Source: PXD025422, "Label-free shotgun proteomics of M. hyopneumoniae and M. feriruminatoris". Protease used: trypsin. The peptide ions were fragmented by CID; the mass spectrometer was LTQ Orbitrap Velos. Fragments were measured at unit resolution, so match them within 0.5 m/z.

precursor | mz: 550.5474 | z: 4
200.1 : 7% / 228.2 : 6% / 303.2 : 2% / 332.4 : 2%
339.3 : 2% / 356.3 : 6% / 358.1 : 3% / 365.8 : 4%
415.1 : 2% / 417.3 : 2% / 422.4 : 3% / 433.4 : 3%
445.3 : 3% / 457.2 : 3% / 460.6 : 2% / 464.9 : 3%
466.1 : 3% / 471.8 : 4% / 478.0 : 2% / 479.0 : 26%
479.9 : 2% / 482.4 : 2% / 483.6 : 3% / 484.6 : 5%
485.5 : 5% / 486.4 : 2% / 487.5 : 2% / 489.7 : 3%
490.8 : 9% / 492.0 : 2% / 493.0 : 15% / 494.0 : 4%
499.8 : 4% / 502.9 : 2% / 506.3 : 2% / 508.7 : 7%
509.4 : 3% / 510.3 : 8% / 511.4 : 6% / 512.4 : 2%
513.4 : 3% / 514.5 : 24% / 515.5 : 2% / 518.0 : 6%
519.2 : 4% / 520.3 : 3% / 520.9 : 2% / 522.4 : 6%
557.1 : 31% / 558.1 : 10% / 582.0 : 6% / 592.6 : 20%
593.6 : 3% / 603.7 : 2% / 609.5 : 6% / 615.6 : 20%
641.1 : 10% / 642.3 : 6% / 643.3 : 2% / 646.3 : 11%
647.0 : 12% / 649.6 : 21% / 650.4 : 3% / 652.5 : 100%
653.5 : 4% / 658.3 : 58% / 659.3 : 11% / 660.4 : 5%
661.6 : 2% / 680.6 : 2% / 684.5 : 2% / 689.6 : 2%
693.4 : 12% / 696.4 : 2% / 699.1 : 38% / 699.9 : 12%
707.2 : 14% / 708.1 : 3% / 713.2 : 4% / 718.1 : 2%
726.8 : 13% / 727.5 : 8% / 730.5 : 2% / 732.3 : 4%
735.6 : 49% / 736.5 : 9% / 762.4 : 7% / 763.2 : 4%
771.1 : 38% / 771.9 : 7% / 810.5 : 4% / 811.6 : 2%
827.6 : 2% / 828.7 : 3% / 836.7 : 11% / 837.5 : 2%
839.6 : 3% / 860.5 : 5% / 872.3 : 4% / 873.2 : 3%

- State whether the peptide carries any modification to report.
  No reportable modification.

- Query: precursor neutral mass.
  Result 2198.160 Da; calc: (m/z − 1.00728) × 4.

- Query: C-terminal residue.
  The residue is lysine (K).

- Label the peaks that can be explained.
  - 303.2: y2 +RK
- 479.0: y8^2+
- 557.1: y10^2+ +GV
- 592.6: y11^2+ +A
- 649.6: y12^2+ +N
- 707.2: y13^2+ +D
- 490.8: y14^3+ +G
- 771.1: y15^2+ +A
- 514.5: y15^3+
- 836.7: y16^2+ +M
- 615.6: y18^3+ +TA
- 658.3: y19^3+ +Q
- 228.2: b2 +NL
- 356.3: b3 +Q
- 457.2: b4 +T
- 735.6: y14^2+ or b15^2+

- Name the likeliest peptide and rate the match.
  NLQTAMAGDNAGVLLRGVDRK
Chance of being right: 99%
Other possibilities: none

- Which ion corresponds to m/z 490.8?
  m/z 490.8, ion y14^3+, the last 14 residues (GDNAGVLLRGVDRK), charge 3+.

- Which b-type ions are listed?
  b2, b3 and b4.

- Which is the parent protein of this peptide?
  Elongation factor Tu (tuf, Q600B6, Mesomycoplasma hyopneumoniae), residues 273 to 293.

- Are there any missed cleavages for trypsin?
  Cleavage did not occur after R16 and R20; the total is 2.